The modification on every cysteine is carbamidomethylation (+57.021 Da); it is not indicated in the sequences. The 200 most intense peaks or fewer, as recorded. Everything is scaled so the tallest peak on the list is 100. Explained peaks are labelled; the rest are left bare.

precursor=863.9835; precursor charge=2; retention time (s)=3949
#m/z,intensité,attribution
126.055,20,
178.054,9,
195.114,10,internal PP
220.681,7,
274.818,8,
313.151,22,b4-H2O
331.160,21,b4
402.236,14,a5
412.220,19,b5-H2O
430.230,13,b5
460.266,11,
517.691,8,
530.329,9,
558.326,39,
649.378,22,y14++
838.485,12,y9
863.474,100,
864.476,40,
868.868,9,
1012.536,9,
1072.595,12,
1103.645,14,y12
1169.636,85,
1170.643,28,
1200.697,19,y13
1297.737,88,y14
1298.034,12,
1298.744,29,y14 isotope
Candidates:
- SVSGVPPPPAPPVGGAGRK	90%
Modified residues: none
Chemical formula: C77H127N23O22
Precursor mass error: -0.1 ppm
Share of listed intensity explained: 41%
Backbone bonds with an ion: 5 of 18
Protein: Uncharacterized protein (LtaPh_1706900, A0A640KEJ8)
Protein's organism: Leishmania tarentolae
Neutral mass: 1725.952 Da
Residues the ladder does not order: S1-G4, P8-A10, P11-K19

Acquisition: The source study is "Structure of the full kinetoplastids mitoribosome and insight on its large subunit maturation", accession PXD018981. The study's record names Leishmania tarentolae and Trypanosoma cruzi cruzi. Proteins were cut into peptides with trypsin. Instrument = Q Exactive.